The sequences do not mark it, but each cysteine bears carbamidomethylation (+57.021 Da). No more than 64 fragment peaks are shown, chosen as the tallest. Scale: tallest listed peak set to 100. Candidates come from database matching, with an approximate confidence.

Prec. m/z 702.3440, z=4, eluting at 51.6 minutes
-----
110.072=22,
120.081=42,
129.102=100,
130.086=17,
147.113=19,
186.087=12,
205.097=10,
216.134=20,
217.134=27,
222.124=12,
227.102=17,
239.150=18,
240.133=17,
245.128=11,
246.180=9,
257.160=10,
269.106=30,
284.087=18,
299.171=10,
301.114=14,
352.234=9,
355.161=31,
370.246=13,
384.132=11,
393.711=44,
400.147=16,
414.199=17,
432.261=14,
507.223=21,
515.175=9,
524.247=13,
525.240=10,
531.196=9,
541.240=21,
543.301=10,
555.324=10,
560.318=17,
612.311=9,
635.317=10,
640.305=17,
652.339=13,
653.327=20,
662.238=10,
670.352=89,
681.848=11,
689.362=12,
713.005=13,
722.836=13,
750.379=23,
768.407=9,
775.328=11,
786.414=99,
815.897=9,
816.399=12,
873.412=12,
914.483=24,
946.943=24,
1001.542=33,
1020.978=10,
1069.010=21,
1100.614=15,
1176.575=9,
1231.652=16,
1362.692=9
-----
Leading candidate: KQLGQDPFFDMHMMVSKPEQWVK 99%
Molecular formula: C127H192N32O34S3
Theoretical neutral mass: 2805.3441 Da
Precursor mass error: +1.0 ppm
Intensity explained: 87%
Backbone bonds with an ion: 17 of 22
Measured neutral mass: 2805.347 Da
Fragment annotation:
- 147.113: y1
- 246.180: y2
- 432.261: y3
- 560.318: y4
- 689.362: y5
- 786.414: y6
- 393.711: y6 2+
- 1001.542: y8
- 1100.614: y9
- 1231.652: y10
- 1362.692: y11
- 681.848: y11 2+
- 750.379: y12 2+
- 815.897: y13 2+
- 873.412: y14 2+
- 1069.010: y17 2+
- 713.005: y17 3+
- 257.160: b2
- 370.246: b3
- 555.324: b5
- 670.352: b6
- 1176.575: b10
- 722.836: b12 2+
- 129.102: y1-H2O
- 130.086: y1-NH3
- 768.407: y6-H2O
- 239.150: b2-H2O
- 240.133: b2-NH3
- 120.081: b2-H2O 2+
- 352.234: b3-H2O
- 652.339: b6-H2O
- 653.327: b6-NH3
- 186.087: int. GQ
- 216.134: int. SK
- 217.134: int. PF-CO
- 227.102: int. PE
- 245.128: int. PF
- 269.106: int. MH
- 299.171: int. QLG
- 301.114: int. GQD
- 355.161: int. PEQ
- 384.132: int. DMH
- 400.147: int. MHM
- 414.199: int. LGQD
- 507.223: int. DPFF
- 515.175: int. DMHM
- 541.240: int. PEQW
- 640.305: int. PEQWV
- 775.328: int. PFFDMH
- 110.072: immonium H
- 816.399: y13 2+ isotope

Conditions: Source organism: Homo sapiens. The digest was prepared with trypsin. The experiment used HCD for fragmentation.